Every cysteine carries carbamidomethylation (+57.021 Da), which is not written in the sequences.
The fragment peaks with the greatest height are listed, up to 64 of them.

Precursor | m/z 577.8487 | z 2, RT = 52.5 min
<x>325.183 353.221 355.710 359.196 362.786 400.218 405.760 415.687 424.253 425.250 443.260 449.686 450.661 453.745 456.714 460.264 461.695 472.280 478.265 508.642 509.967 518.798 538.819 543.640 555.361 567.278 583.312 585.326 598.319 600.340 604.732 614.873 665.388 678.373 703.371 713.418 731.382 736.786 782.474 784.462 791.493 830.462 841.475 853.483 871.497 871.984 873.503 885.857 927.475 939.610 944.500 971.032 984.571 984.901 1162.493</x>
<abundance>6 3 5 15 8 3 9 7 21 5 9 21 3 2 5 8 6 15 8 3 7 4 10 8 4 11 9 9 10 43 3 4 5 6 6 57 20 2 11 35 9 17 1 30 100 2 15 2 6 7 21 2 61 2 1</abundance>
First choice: AVLSALQISPR
Estimated confidence: almost certain, 99%
Other possibilities: none
Precursor mass error: +0.8 ppm; Intensity explained: 57%; Bonds covered: 7 of 10; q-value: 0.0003; Measured neutral mass: 1153.683 Da; Stretches of unproven order: A1-V2, S9-R11
Ions assigned: y8 (871.497) | y9 (984.571) | y6 (713.418) | y5 (600.340) | y7 (784.462) | y8-H2O (853.483) | b5-H2O (424.253) | y3 (359.196) | y4 (472.280) | y5-NH3 (583.312) | b7-H2O (665.388) | b6 (555.361) | b4-H2O (353.221) | internal-SALQ (400.218)

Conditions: Protease for the digest: trypsin. Note that the instrument was timsTOF Pro.